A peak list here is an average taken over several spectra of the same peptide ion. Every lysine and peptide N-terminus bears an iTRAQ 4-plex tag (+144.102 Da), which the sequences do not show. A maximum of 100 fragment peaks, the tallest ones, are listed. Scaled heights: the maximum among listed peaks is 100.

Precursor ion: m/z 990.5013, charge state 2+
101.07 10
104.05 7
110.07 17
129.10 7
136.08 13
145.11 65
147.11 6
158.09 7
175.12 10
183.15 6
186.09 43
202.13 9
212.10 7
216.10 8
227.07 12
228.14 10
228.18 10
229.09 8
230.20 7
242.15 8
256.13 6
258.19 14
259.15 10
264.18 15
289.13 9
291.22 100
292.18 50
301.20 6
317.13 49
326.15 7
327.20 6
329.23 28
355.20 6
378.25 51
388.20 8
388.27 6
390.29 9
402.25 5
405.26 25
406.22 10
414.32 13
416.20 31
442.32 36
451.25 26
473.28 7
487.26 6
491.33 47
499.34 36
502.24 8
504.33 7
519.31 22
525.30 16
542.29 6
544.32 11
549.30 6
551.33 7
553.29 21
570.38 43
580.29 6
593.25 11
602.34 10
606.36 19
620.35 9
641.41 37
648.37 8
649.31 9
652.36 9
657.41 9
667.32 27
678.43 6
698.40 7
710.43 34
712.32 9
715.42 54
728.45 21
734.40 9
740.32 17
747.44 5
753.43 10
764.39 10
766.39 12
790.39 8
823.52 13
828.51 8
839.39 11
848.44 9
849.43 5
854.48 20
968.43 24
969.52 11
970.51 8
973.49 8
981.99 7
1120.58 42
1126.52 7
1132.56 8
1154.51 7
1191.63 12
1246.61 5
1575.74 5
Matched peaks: imm(Y) (136.08), intact tag (145.11), a1+ (264.18), y1+ (291.22), b1+ (292.18), y2+ (378.25), b2+ (405.26), y3+ (491.33), b3+ (519.31), b4-H2O+ (602.34), y4+ (606.36), b4+ (620.35), b5+ (734.40), y5+ (753.43), b6+ (848.44), y6+ (854.48), precursor-NH3++ (981.99), b8+ (1126.52), y8+ (1132.56), y9+ (1246.61), y12+ (1575.74)
Matches: {"FINTNNYDTFDLSK": "firm"}
Formula: C84[13C]6H134N20[15N]2O28; Calculated monoisotopic mass: 1978.9880 Da; Share of listed intensity explained: 31%; Bond coverage: 12 of 13; Stretches of unproven order: Y7-D8

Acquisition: Source species: Plasmodium falciparum. The technique used to fragment the peptides was HCD.